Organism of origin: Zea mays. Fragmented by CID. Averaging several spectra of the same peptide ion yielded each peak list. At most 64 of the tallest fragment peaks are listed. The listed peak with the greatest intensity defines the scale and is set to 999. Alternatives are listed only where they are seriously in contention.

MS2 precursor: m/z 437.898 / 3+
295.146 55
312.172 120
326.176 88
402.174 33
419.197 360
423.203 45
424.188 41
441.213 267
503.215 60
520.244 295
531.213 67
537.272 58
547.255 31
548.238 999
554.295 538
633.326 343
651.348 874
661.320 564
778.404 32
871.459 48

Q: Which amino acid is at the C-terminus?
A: Arginine [R].

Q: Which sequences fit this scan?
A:
- RFDELPLEHR (prob. 0.99)

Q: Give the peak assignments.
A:
295.146: y2-NH3
312.172: y2
326.176: y5²⁺
402.174: b3-NH3
419.197: b3
423.203: y3-H2O
424.188: y3-NH3
441.213: y3
520.244: a4
531.213: b4-NH3
537.272: y4-NH3
548.238: b4
554.295: y4
633.326: a5
651.348: y5
661.320: b5
871.459: b7

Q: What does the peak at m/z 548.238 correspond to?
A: m/z 548.238 is b4: the first 4 residues (RFDE), charge 1+.

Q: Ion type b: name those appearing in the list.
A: b3, b4, b5 and b7.

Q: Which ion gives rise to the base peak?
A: That's b4 at m/z 548.238, in other words the first 4 residues (RFDE), charge 1+.